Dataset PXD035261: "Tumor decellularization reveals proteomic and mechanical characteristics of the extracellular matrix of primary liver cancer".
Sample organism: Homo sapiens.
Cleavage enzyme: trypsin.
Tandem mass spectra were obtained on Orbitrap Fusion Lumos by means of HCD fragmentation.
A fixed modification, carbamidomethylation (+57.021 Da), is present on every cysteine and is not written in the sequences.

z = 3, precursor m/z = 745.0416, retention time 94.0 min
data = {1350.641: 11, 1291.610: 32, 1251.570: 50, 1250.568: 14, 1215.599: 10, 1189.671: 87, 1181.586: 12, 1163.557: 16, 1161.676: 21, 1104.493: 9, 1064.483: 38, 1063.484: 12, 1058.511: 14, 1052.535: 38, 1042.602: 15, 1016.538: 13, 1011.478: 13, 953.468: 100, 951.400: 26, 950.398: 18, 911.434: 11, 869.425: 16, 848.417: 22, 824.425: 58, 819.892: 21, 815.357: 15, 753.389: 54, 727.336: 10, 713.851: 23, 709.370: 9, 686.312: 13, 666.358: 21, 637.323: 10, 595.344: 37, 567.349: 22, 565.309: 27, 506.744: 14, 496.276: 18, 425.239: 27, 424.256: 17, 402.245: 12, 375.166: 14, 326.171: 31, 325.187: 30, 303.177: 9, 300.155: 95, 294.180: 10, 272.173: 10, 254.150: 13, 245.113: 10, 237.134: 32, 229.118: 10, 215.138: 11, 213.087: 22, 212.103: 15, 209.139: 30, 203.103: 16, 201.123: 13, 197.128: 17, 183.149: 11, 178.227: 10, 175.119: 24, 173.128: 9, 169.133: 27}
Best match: GLPDLVPDPNYVQ[Deamidated]ASTYVQR
Confidence: 99%
Close rivals: n/a
Calculated monoisotopic mass: 2232.1063 Da; Protein match: Lysyl oxidase homolog 1 (LOXL1, Q08397); Species: Homo sapiens
What each peak is:
* 953.468 = y(8)
* 300.155 = int(VQ[Deamidated]A)
* 824.425 = y(7)
* 753.389 = y(6)
* 1052.535 = y(9)
* 595.344 = b(6)
* 326.171 = int(LPD)
* 425.239 = int(PDLV)
* 565.309 = y(4)
* 175.119 = y(1)
* 713.851 = y(12)(2+)
* 567.349 = a(6)
* 819.892 = y(14)(2+)
* 666.358 = y(5)
* 496.276 = b(5)
* 869.425 = y(15)(2+)
* 375.166 = int(PNY)
* 686.312 = int(PDPNYV)
* 402.245 = y(3)
* 1181.586 = b(11)
* 1215.599 = y(10)
* 637.323 = int(PDLVPD)
* 303.177 = y(2)